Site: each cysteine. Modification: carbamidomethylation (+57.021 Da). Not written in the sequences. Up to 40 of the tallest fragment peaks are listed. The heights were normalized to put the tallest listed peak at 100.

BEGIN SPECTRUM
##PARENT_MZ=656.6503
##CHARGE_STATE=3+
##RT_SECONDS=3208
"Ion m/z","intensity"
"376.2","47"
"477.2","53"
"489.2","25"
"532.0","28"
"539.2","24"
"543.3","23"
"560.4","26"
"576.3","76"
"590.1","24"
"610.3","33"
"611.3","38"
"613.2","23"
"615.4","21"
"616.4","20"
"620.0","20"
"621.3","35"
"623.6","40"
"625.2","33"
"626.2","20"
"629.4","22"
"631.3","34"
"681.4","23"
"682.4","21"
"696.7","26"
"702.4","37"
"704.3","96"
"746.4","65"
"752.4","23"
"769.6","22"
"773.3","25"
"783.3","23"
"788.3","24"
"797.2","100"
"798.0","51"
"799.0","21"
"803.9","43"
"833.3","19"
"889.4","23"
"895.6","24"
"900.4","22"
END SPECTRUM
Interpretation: LM(ox)DQSLPVYDDVVTGSGR - 90%
Mods: oxidation on M2; Chemical formula: C83H134N22O31S; Share of listed intensity explained: 37%; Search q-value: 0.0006; Measured neutral mass: 1966.929 Da; Order not fixed by the main ion series: L1-L6, P7-V8, Y9-D10, D11-V12, T14-R18
Peak annotations: 376.2 (y(4) or b(3)), 477.2 (y(5)), 576.3 (y(6)), 590.1 (b(10)++), 704.3 (b(6)), 746.4 (b(13)++), 783.3 (b(7)-H2O), 797.2 (y(15)++ or b(14)++), 900.4 (b(8))

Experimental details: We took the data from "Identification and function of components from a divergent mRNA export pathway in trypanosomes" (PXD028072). The sample was obtained from Trypanosoma cruzi Dm28c. Conditions of this sample: strain: Dm28c; genotype: wild type. The peptides come from proteins digested with trypsin. The instrument in this experiment was LTQ Orbitrap XL ETD. Fragment tolerance: 0.5 m/z.